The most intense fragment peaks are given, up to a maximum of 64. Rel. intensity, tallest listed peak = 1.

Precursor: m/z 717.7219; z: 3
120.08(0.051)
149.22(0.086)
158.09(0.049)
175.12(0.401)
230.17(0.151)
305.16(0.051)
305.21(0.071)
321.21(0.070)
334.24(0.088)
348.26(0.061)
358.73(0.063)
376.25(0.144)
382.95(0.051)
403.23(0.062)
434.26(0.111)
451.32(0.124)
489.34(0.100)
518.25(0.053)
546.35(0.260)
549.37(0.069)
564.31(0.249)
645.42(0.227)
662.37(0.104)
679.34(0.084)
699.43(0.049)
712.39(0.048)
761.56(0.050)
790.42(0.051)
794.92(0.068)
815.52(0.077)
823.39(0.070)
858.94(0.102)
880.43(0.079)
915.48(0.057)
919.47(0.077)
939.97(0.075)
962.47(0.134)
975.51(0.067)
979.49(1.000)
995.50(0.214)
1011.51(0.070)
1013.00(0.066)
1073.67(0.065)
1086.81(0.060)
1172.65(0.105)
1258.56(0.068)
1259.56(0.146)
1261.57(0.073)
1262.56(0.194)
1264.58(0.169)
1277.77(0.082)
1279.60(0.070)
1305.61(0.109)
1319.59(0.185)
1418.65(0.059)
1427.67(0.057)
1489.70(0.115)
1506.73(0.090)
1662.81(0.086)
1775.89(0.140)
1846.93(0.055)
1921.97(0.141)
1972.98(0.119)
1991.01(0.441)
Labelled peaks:
m/z 175.12: y1
m/z 564.31: y4
m/z 679.34: y5
m/z 979.49: y8
m/z 1279.60: y12
m/z 1506.73: y15
m/z 1662.81: y17
m/z 1775.89: y18
m/z 376.25: b1
m/z 489.34: b2
m/z 546.35: b3
m/z 645.42: b4
m/z 815.52: b6
m/z 1172.65: b11
m/z 858.94: b16^2
m/z 915.48: b17^2
m/z 158.09: y1-NH3
m/z 305.16: y2-NH3
m/z 962.47: y8-NH3
m/z 1262.56: y12-NH3
m/z 1319.59: y13-NH3
m/z 1418.65: y14-NH3
m/z 1489.70: y15-NH3
m/z 823.39: y17-NH3^2
m/z 348.26: a1
m/z 120.08: F immonium
m/z 305.21: intact tag
Top hit: (tmtpro)-ALGVAVGGGADGSRDELFR
Match confidence: almost certain, 99%
PTMs: a TMTpro tag on the N-terminus
Molecular formula: C86[13C]7H152N26[15N]2O30
Calculated monoisotopic mass: 2150.1405 Da
Precursor mass error: +1.6 ppm
Share of listed intensity explained: 55%
Source protein: Syntaxin-18 (Stx18, Q8VDS8)
Taxon: Mus musculus
Residues the ladder does not order: A5-V6, G8-D11, G12-R14

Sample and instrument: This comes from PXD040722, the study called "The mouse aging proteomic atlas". The analysed material came from Mus musculus. Sample conditions: strain: C57BL/6J; genotype: wild type; mixed in run: ages 6, 15, 24 and 30 months. Digestion was done with trypsin. Instrument used: Orbitrap Fusion Lumos.